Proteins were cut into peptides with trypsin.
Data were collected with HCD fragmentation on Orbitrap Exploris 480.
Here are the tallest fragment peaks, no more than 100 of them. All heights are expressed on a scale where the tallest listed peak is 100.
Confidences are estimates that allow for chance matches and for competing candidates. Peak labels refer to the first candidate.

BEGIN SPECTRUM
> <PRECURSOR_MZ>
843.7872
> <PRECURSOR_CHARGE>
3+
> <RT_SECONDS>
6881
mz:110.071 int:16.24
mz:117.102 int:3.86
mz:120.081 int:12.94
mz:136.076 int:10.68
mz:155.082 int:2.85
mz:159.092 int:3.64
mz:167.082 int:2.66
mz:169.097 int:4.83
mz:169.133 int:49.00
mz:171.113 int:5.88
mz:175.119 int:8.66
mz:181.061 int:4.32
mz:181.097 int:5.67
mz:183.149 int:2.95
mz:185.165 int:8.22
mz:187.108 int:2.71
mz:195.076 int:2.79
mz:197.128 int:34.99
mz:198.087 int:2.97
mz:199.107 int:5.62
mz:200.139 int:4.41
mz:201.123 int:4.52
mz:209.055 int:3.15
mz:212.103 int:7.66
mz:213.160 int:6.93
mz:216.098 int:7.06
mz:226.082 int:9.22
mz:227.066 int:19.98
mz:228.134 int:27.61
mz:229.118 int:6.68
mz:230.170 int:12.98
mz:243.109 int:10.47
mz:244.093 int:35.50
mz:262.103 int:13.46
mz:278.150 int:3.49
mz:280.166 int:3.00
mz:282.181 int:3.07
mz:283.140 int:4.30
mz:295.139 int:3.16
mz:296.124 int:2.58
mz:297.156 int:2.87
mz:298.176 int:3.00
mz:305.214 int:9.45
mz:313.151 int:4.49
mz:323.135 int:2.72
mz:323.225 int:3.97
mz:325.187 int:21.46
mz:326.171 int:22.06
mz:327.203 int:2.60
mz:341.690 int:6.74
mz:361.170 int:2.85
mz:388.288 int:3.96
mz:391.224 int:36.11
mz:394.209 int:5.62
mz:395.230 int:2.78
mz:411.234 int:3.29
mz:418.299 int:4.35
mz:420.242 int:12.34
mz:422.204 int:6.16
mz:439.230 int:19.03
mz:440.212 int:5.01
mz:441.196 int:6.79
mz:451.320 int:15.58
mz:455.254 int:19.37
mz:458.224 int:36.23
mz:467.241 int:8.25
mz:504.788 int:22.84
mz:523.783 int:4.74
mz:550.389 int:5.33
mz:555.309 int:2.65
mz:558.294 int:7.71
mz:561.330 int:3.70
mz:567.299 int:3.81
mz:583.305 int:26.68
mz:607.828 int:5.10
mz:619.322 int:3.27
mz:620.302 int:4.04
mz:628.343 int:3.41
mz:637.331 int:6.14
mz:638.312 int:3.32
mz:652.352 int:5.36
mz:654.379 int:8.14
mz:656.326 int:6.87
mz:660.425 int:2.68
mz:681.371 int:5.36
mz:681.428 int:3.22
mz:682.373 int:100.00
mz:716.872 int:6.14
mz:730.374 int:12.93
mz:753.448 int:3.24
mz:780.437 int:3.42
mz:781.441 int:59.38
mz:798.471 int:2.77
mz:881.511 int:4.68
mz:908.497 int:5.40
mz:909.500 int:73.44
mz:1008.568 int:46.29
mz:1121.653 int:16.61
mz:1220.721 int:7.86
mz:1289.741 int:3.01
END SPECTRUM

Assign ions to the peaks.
{"682.373": "b(3)", "909.500": "b(5)", "781.441": "b(4)", "169.133": "internal-PV-CO", "1008.568": "b(6)", "458.224": "y(4)", "244.093": "y(2)-H2O", "197.128": "internal-PV", "228.134": "internal-VQ", "583.305": "b(2)", "326.171": "internal-PVE", "325.187": "internal-QPV", "439.230": "internal-PVQN", "1121.653": "b(7)", "262.103": "y(2)", "420.242": "b(1)", "136.076": "Y immonium", "243.109": "internal-QN", "305.214": "whole tag", "185.165": "internal-VI-CO", "654.379": "a(3)", "1220.721": "b(8)", "212.103": "internal-NP", "216.098": "internal-SQ", "213.160": "internal-VI", "656.326": "y(6)", "441.196": "y(4)-NH3", "229.118": "internal-VE", "637.331": "internal-PVQNPT", "171.113": "internal-PT-CO", "181.097": "internal-PT-H2O", "199.107": "internal-PT", "440.212": "y(4)-H2O", "169.097": "internal-VS-H2O", "881.511": "a(5)", "201.123": "internal-VE-CO", "313.151": "internal-SQP", "200.139": "internal-VQ-CO", "638.312": "y(6)-H2O", "753.448": "a(4)", "295.139": "internal-SQP-H2O", "1289.741": "b(9)-H2O", "280.166": "internal-TPV-H2O", "298.176": "internal-TPV", "198.087": "internal-SQ-H2O", "361.170": "y(3)", "395.230": "internal-PTPV", "187.108": "internal-VS", "555.309": "a(2)", "327.203": "internal-VVQ"}

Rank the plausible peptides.
  [TMTpro]-DYVVQVIVSQPVQNPTPVEN (0.99)

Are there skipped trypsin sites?
Count: 0.